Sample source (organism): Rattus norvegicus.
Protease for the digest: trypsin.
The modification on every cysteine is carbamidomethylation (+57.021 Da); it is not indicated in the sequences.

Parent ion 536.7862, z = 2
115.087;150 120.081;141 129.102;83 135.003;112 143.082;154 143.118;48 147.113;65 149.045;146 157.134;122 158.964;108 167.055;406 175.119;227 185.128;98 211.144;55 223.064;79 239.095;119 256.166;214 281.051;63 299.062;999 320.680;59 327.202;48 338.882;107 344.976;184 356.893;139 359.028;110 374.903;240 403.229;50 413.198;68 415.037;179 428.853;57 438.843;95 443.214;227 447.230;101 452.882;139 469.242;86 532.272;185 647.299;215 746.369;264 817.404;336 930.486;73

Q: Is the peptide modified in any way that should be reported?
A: No.

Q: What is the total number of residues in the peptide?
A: It has 10 residues.

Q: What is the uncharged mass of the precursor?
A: First m/z − 1.00728, then × 2: 1071.558 Da.

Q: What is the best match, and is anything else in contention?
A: AALAVDEVER
Conf.: 0.99
Not ruled out: n/a

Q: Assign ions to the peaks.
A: 115.09 a2, 143.08 b2, 175.12 y1, 256.17 b3, 327.20 b4, 403.23 y3, 443.21 int VDEV, 532.27 y4, 647.30 y5, 746.37 y6, 817.40 y7, 930.49 y8

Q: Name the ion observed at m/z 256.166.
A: The peak at m/z 256.166 is b3: the first 3 residues (AAL), charge 1+.

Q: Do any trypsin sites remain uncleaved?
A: No.

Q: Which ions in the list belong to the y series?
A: y1, y3, y4, y5, y6, y7 and y8.